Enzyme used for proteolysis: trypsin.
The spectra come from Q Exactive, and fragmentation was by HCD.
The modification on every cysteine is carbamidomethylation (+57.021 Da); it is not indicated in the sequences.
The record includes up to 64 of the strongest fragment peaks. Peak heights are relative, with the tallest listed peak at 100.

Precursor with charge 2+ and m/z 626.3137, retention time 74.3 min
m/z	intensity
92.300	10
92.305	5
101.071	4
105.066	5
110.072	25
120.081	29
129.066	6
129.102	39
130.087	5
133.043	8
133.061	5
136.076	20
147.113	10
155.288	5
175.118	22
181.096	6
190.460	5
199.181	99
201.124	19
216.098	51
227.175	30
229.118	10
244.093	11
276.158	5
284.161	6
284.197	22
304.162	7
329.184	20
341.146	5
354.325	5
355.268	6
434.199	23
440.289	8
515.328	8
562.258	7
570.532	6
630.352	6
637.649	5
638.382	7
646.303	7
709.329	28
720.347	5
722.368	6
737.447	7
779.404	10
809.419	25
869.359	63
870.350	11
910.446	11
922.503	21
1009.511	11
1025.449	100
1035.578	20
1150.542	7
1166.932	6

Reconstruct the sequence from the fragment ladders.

Neutral precursor mass: 1250.613 Da, from m/z 626.3137 at charge 2+.

y ions read from the C-terminal end; the starting point is water plus a proton (19.018):
y1 175.118: +156.100 = R
y 434.199: +259.081 = a gap, perhaps C(+57.02) + V, or M + Q
y 562.258: +128.059 = Q
y 709.329: +147.071 = F
y 869.359: +160.030 = C(+57.02)
y 1025.449: +156.090 = a gap, perhaps R, or G + V
Remainder from the last y ion to MH+: 226.17 = a mass that would fit L/I + L/I

From the N-terminus, the b series, with one proton (1.007) as its origin:
b2 227.175: +226.168 = a mass that would fit L/I + L/I
b3 284.197: +57.022 = G

The complement of y 869.359 lies 99.07 from b 284.197: V

The steps fix <gap 226.168>GVCFQ<gap 259.081>R, where a mass stands for residues that they leave open.

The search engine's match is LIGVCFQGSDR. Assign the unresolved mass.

- LI: calculated 226.168, observed 226.168
- GSD: calculated 259.080, observed 259.081
Whole peptide: calculated 1250.608 Da, measured 1250.613.

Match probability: 0.99
Annotated peaks:
101.071	immonium Q
120.081	immonium F
133.043	immonium C(cam)
175.118	y1
199.181	a2
227.175	b2
284.197	b3
434.199	y4
562.258	y5
709.329	y6
869.359	y7
1025.449	y9